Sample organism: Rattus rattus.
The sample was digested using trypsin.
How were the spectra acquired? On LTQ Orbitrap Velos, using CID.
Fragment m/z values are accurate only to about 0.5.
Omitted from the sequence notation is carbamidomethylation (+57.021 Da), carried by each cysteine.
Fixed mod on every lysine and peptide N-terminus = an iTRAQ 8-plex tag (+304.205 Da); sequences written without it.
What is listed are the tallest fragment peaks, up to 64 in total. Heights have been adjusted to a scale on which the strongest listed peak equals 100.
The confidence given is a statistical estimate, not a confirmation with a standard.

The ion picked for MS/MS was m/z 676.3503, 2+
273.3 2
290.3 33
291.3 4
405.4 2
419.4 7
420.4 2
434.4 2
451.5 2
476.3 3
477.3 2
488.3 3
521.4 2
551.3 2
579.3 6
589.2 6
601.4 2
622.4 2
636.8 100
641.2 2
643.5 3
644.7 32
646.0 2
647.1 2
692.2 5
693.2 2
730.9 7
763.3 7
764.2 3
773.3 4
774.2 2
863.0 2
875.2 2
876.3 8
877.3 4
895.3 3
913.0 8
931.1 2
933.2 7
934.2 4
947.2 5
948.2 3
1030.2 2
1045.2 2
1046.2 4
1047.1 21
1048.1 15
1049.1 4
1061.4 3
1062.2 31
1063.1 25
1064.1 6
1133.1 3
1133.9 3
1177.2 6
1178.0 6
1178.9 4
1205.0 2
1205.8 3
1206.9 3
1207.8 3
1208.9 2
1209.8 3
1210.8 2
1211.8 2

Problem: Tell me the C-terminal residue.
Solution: Arginine (R)

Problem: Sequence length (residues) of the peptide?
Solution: Length: 9 residues.

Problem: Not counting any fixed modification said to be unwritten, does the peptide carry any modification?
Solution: No, there is none to report.

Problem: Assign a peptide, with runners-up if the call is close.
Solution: NCLALADDR
Confidence: very strong, 99%

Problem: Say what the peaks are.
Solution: y2 290.3, a2 551.3, b2 579.3, y5 589.2, b3 692.2, b3 isotope 693.2, b4 763.3, b4 isotope 764.2, y7 773.3, y7 isotope 774.2, b5 876.3, b5 isotope 877.3, y8 933.2, y8 isotope 934.2, b7 1062.2, b7 isotope 1063.1